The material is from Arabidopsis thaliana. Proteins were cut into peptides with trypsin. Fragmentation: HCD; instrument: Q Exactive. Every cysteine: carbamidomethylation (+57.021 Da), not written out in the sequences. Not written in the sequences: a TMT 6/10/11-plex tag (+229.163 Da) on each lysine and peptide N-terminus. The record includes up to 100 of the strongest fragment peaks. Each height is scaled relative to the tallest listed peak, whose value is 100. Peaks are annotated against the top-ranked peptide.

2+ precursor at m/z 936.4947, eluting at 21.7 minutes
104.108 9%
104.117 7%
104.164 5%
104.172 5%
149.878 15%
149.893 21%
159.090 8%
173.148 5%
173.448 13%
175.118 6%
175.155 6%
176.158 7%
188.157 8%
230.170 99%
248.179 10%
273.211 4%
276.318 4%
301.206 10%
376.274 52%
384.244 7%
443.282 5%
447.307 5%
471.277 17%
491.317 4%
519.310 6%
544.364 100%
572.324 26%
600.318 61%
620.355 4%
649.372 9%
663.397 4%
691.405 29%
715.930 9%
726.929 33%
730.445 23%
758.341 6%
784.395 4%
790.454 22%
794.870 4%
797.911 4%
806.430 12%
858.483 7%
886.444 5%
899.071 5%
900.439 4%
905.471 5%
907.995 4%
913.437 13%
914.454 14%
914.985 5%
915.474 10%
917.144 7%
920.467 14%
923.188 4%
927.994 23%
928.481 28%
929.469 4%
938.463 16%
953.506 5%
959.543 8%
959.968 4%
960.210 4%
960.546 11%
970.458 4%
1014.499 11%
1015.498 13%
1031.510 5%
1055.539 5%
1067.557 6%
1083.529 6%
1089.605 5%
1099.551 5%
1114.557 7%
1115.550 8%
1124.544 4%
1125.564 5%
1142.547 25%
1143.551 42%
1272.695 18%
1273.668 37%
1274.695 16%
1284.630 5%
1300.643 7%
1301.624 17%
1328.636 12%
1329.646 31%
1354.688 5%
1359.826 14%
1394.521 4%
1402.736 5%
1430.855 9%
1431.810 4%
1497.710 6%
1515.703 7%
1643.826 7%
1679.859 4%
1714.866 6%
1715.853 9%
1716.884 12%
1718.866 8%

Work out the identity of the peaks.
y1	376.274
y2	447.307
y3	544.364
y4	730.445
y6	959.543
y9	1272.695
b2	384.244
b3	471.277
b4	600.318
b6	784.395
b7	913.437
b8	1014.499
b9	1142.547
b10	1328.636
b9-H2O	1124.544
a3	443.282
a4	572.324
a9	1114.557
a10	1300.643
p-NH3 2+	927.994
immonium W	159.090
intact tag	230.170
b8 13C	1015.498

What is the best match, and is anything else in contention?
PGSEPSETQWPAK
Estimated confidence: 99%
Other candidates: n/a

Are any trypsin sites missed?
No missed sites.

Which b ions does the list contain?
b2, b3, b4, b6, b7, b8, b9 and b10.